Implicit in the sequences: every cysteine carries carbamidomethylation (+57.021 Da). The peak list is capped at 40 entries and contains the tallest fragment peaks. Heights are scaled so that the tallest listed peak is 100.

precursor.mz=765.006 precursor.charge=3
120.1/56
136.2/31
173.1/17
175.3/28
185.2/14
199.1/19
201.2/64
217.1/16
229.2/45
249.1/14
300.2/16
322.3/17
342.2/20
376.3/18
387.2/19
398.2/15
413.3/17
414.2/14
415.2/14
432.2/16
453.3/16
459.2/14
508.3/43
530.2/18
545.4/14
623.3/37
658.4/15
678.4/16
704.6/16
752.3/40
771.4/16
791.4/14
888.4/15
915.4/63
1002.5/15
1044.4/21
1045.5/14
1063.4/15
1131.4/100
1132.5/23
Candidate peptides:
1) DLFTATAGDNGVSEYEDWFR, probability 99%
Molecular formula: C102H141N25O36
Calculated monoisotopic mass: 2291.9971 Da
Explained intensity: 67%
Matched peaks: 175.3 is y1, 322.3 is y2, 508.3 is y3, 623.3 is y4, 752.3 is y5, 915.4 is y6, 1044.4 is y7, 1131.4 is y8, 229.2 is b2, 376.3 is b3, 1063.4 is b11, 771.4 is b15++, 459.2 is b4-H2O, 530.2 is b5-H2O, 201.2 is a2, 120.1 is immonium F, 136.2 is immonium Y, 1045.5 is y7 isotope, 1132.5 is y8 isotope

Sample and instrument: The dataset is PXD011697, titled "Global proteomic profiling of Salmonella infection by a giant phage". The specimen is from Salmonella phage SPN3US. The sample: material: cells; medium: M9CA medium with glucose. Enzyme: trypsin. For these measurements the instrument was Orbitrap Fusion Lumos. The fragment scans are low resolution (about ±0.5 m/z).